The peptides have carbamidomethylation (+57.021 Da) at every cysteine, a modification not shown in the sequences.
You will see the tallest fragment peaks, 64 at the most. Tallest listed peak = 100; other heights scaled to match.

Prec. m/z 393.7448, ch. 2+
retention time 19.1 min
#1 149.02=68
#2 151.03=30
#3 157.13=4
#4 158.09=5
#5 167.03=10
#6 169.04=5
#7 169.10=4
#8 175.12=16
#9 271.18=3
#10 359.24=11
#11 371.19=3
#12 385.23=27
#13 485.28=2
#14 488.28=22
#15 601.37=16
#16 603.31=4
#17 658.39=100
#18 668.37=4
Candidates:
1) KGLEALR	very high
Modifications: none
Precursor error: -1.1 ppm
Bonds covered: 5 of 6
Precursor neutral mass: 785.475 Da
Peak assignments:
658.39,y6
385.23,p-NH3 2+
488.28,y4
601.37,y5
175.12,y1
359.24,y3
158.09,y1-NH3
169.10,b2-NH3
371.19,int. GLEA
271.18,y2-NH3

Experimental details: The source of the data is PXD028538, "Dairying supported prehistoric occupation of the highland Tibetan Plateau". Sample conditions: extract: SP3 protein extraction, tryptic peptides. Proteolysis was carried out with trypsin. Spectra were acquired on Q Exactive.